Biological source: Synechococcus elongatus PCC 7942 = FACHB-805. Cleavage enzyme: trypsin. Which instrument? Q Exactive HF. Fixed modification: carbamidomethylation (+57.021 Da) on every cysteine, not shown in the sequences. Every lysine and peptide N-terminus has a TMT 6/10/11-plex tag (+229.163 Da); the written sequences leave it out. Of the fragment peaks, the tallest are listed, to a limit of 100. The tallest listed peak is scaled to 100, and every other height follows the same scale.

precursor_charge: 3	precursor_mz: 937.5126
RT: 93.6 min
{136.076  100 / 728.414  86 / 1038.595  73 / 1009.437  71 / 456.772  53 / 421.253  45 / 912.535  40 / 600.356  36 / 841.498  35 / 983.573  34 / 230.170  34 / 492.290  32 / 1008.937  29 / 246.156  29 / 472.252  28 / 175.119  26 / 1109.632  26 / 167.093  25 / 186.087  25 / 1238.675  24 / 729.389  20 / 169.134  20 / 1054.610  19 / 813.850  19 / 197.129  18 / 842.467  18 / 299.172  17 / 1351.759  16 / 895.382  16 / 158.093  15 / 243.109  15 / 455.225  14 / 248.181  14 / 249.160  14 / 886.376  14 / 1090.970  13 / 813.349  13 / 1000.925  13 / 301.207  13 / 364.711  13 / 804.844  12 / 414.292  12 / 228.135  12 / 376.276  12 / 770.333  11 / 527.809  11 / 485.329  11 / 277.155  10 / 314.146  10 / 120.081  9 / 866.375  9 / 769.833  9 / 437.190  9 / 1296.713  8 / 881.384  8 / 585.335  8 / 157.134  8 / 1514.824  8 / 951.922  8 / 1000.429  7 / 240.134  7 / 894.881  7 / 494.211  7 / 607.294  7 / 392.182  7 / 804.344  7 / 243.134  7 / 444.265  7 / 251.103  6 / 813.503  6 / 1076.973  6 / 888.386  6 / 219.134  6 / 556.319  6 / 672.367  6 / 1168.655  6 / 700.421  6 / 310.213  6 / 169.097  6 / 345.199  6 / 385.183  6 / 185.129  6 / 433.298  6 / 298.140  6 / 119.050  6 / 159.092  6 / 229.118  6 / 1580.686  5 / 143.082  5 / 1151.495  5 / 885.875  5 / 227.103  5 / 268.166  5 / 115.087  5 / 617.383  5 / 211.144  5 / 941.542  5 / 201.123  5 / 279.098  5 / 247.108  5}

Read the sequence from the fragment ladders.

Given a precursor m/z of 937.5126 and a charge of 3+, the neutral mass equals 2809.516 Da.

y series, C-terminal end first, starting from the mass of water plus a proton (19.018):
y1 175.119: +156.101 = R
y2 246.156: +71.037 = A
y4 472.252: +226.096 = a gap that fits E + P (order open)
y5 585.335: +113.083 = L/I
y6 672.367: +87.032 = S
y7 729.389: +57.022 = G
y8 842.467: +113.078 = L/I
y9 941.542: +99.075 = V
y10 1038.595: +97.053 = P
y11 1109.632: +71.037 = A
y12 1238.675: +129.043 = E
y13 1351.759: +113.084 = L/I
y14 1514.824: +163.065 = Y
Spacing between the final y ion and MH+: 1295.70 = unidentified residues

b ions in order from the N-terminus, measured from a proton (1.007):
b1 301.207: +300.200 = A with the terminal +229.16
b2 414.292: +113.085 = L/I
b3 485.329: +71.037 = A
b4 600.356: +115.027 = D
b5 728.414: +128.058 = Q
b6 841.498: +113.084 = L/I
b7 912.535: +71.037 = A
b8 983.573: +71.038 = A
b9 1054.610: +71.037 = A
b(n) 1168.655: +114.045 = maybe N, or G + G
b(n) 1296.713: +128.058 = Q

Sequence with mass gaps: ALADQLAAA<114.045>QYLEAPVLGSL<226.096>AR. I and L are not distinguished.

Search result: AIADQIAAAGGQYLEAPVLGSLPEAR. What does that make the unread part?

Gap 114.045 -> GG (114.043)
Gap 226.096 -> PE (226.095)
Calculated mass 2809.518 Da; observed 2809.516 Da.

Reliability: 0.99
Explained peaks: 115.087 internal-AA-CO; 136.076 imm. Y; 143.082 internal-AA; 157.134 internal-IA-CO; 158.093 y1-NH3; 169.097 internal-AP; 169.134 internal-PV-CO; 175.119 y1; 185.129 internal-IA; 186.087 internal-GQ; 197.129 internal-PV; 201.123 internal-SL; 211.144 internal-LP; 227.103 internal-PE; 230.170 tag ion; 243.109 internal-GGQ; 243.134 internal-LE; 246.156 y2; 249.160 internal-YL-CO; 268.166 internal-APV; 277.155 internal-YL; 298.140 internal-EAP; 301.207 b1; 310.213 internal-PVL; 314.146 internal-AGGQ; 414.292 b2; 455.225 y4-NH3; 472.252 y4; 485.329 b3; 585.335 y5; 600.356 b4; 672.367 y6; 700.421 a5; 728.414 b5; 729.389 y7; 813.503 a6; 841.498 b6; 842.467 y8; 912.535 b7; 941.542 y9; 983.573 b8; 1038.595 y10; 1054.610 b9; 1109.632 y11; 1168.655 b11; 1238.675 y12; 1296.713 b12; 1351.759 y13; 1514.824 y14